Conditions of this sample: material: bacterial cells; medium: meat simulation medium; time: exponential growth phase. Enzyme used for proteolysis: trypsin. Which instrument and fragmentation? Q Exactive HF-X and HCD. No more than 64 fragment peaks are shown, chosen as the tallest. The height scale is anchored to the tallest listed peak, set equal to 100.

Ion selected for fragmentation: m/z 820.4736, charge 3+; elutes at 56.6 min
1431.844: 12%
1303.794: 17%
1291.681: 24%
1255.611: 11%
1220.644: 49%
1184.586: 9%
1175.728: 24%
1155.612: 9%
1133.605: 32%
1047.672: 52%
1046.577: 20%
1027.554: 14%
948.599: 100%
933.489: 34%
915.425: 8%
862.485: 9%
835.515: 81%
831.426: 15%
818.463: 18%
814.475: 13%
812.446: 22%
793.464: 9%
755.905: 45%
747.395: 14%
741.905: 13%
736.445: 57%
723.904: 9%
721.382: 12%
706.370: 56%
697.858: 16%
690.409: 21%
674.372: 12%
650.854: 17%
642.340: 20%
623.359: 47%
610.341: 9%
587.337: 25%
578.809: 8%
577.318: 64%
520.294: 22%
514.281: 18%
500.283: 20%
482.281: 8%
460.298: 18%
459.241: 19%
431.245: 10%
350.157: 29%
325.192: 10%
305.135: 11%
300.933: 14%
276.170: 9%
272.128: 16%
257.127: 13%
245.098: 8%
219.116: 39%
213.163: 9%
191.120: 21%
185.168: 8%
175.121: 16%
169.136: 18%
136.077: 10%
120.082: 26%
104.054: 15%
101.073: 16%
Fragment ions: 101.073 is a1, 104.054 is M immonium, 136.077 is Y immonium, 175.121 is y1, 185.168 is int VI-CO, 213.163 is int VI, 257.127 is int QQ, 276.170 is y2, 325.192 is int PVQ, 459.241 is b4-NH3, 460.298 is y4, 587.337 is b5-NH3, 623.359 is y5, 736.445 is y6, 835.515 is y7, 948.599 is y8, 1047.672 is y9, 1175.728 is y10, 1303.794 is y11, 1431.844 is y12
Proposed sequence: QPLHKPMPVQQQVIVLYALTR
ID confidence: good, 90%
Alternative assignments: none in contention
Mods: none
Precursor error: +4.4 ppm
Share of listed intensity explained: 39%
Bond coverage: 11 of 20
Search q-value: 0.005
Neutral mass: 2458.399 Da